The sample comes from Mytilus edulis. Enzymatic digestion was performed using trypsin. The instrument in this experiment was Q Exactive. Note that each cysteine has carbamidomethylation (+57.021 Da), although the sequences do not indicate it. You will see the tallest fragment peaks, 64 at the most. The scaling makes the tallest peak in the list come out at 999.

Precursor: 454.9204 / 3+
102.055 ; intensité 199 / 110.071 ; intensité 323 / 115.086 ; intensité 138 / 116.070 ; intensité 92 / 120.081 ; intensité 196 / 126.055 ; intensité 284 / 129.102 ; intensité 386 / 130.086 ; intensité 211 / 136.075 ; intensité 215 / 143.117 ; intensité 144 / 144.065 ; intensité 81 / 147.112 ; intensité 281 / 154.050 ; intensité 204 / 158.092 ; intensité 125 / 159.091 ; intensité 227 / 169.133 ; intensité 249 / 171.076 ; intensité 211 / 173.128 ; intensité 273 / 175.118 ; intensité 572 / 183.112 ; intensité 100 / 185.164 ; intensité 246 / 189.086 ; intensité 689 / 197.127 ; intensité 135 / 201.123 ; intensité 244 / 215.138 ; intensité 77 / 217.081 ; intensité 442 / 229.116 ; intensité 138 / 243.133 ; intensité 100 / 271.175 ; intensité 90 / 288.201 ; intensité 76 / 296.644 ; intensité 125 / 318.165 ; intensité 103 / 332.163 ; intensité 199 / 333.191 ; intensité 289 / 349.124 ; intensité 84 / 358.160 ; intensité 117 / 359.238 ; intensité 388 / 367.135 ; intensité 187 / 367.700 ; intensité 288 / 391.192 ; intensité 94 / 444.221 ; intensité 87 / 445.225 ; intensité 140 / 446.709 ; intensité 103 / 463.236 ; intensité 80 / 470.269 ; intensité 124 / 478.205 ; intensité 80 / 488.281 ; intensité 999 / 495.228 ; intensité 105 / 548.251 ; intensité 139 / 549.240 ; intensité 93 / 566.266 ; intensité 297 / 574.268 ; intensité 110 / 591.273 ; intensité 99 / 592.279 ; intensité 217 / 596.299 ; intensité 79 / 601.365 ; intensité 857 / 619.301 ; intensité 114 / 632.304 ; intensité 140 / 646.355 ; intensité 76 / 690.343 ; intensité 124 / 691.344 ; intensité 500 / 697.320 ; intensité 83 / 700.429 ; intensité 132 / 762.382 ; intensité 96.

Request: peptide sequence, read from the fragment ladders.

The precursor ion at m/z 454.9204 carries charge 3+, so its neutral mass is 1361.739 Da.

The y series goes from the C-terminus, and its starting value is water plus a proton (19.018):
y1 175.118: +156.100 = R
y2 288.201: +113.083 = L/I
y3 359.238: +71.037 = A
y4 488.281: +129.043 = E
y5 601.365: +113.084 = L/I
y6 700.429: +99.064 = V
What is left from the last y ion to MH+: 662.32 = an unresolved gap

Take a proton (1.007) as the start and read the b series from the N-terminus:
b ion 367.135: +366.128 = an unresolved gap
b ion 495.228: +128.093 = K
b ion 566.266: +71.038 = A
b ion 762.382: +196.116 = a mass that would fit P + V

The complement of y 700.429 lies 97.06 from b 566.266: P

Together the steps give [gap 366.128]KAPVLEALR, with each open stretch written as its mass. Leu and Ile weigh the same, so both are written L.

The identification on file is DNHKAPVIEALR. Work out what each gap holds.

366.128 Da is DNH, whose residues add up to 366.129.
Whole peptide: calculated 1361.742 Da, measured 1361.739.

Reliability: firm, 99%
Explained peaks:
488.281 → y4
601.365 → y5
175.118 → y1
359.238 → y3
110.071 → H immonium
566.266 → b5
332.163 → b6(2+)
102.055 → E immonium
367.135 → b3
548.251 → b5-18
700.429 → y6
158.092 → y1-17
470.269 → y4-18
495.228 → b4
762.382 → b7
549.240 → b5-17
271.175 → y2-17
349.124 → b3-18
478.205 → b4-17
288.201 → y2